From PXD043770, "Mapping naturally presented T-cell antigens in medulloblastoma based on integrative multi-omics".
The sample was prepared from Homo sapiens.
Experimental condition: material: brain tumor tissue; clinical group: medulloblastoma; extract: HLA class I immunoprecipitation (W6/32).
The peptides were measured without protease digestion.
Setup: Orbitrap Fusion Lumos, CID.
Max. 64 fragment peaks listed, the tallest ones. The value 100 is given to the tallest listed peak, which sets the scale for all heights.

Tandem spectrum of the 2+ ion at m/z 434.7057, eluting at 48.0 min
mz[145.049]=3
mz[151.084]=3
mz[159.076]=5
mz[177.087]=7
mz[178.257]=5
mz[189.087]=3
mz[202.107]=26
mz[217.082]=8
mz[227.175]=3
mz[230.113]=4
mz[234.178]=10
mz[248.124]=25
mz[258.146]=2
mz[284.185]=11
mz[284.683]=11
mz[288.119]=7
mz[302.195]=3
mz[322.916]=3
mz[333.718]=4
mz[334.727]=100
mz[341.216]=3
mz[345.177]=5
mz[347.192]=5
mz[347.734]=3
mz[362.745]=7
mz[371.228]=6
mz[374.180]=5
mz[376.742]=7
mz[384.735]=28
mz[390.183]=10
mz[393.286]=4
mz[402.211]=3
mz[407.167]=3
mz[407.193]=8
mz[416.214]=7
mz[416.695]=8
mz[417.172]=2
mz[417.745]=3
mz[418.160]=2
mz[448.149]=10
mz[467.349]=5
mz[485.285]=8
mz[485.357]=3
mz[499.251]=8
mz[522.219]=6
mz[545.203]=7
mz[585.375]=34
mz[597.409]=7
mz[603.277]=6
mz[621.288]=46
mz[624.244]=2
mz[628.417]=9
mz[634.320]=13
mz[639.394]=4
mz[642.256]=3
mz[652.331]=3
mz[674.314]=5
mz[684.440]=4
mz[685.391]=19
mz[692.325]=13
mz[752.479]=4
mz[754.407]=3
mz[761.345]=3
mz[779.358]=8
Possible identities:
* SEAFSVASA (99%)
PTMs: none
Molecular formula: C37H57N9O15
Theoretical neutral mass: 867.3974 Da
Intensity explained: 31%
Bonds covered: 6 of 8
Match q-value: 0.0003
From protein: Dolichyl-diphosphooligosaccharide--protein glycosyltransferase subunit 2 (RPN2, P04844)
Location: 250-258
Taxon: Homo sapiens
Observed mass: 867.397 Da
Peak annotations:
mz[145.049]=3 unknown
mz[151.084]=3 unknown
mz[159.076]=5 y2-18
mz[177.087]=7 y2
mz[178.257]=5 unknown
mz[189.087]=3 a2
mz[202.107]=26 unknown
mz[217.082]=8 b2
mz[227.175]=3 unknown
mz[230.113]=4 y3-18
mz[234.178]=10 unknown
mz[248.124]=25 y3
mz[258.146]=2 int. SVA
mz[284.185]=11 unknown
mz[284.683]=11 unknown
mz[288.119]=7 b3
mz[302.195]=3 unknown
mz[322.916]=3 unknown
mz[333.718]=4 unknown
mz[334.727]=100 unknown
mz[341.216]=3 unknown
mz[345.177]=5 int. SVAS
mz[347.192]=5 y4
mz[347.734]=3 unknown
mz[362.745]=7 unknown
mz[371.228]=6 unknown
mz[374.180]=5 unknown
mz[376.742]=7 unknown
mz[384.735]=28 unknown
mz[390.183]=10 unknown
mz[393.286]=4 unknown
mz[402.211]=3 unknown
mz[407.167]=3 unknown
mz[407.193]=8 unknown
mz[416.214]=7 y5-18
mz[416.695]=8 unknown
mz[417.172]=2 b4-18
mz[417.745]=3 unknown
mz[418.160]=2 unknown
mz[448.149]=10 unknown
mz[467.349]=5 unknown
mz[485.285]=8 unknown
mz[485.357]=3 unknown
mz[499.251]=8 unknown
mz[522.219]=6 b5
mz[545.203]=7 unknown
mz[585.375]=34 unknown
mz[597.409]=7 unknown
mz[603.277]=6 b6-18
mz[621.288]=46 b6
mz[624.244]=2 unknown
mz[628.417]=9 unknown
mz[634.320]=13 y7-18
mz[639.394]=4 unknown
mz[642.256]=3 unknown
mz[652.331]=3 y7
mz[674.314]=5 b7-18
mz[684.440]=4 unknown
mz[685.391]=19 unknown
mz[692.325]=13 b7
mz[752.479]=4 unknown
mz[754.407]=3 unknown
mz[761.345]=3 b8-18
mz[779.358]=8 b8